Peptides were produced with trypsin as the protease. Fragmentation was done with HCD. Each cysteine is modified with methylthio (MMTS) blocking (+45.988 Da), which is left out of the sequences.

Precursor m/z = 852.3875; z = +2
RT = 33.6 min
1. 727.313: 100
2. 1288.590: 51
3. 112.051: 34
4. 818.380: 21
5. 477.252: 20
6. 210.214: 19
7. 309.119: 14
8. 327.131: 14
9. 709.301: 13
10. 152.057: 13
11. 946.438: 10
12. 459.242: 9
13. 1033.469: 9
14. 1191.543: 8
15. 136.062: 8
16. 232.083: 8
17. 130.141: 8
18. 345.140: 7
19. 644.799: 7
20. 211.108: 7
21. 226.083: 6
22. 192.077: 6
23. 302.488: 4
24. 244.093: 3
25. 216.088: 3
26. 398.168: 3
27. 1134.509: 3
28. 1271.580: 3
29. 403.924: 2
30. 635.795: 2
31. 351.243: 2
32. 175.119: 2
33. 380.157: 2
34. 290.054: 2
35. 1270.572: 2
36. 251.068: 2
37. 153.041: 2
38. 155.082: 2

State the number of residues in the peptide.
Peptide length = 17 residues.

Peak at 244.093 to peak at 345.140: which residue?
Taking the difference yields 101.047, in agreement with threonine (T), residue mass 101.048.

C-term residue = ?
R, that is, arginine.

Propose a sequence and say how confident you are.
ENTAPGTSGAPSWTGDR
How sure: very strong

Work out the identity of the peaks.
175.119 [y1+], 818.380 [y7+], 946.438 [y9+], 1033.469 [y10+], 1134.509 [y11+], 1191.543 [y12+], 1288.590 [y13+], 644.799 [y13++], 244.093 [b2+], 345.140 [b3+], 1270.572 [y13-H2O+], 635.795 [y13-H2O++], 226.083 [b2-H2O+], 327.131 [b3-H2O+], 398.168 [b4-H2O+], 1271.580 [y13-H2O+ M+1]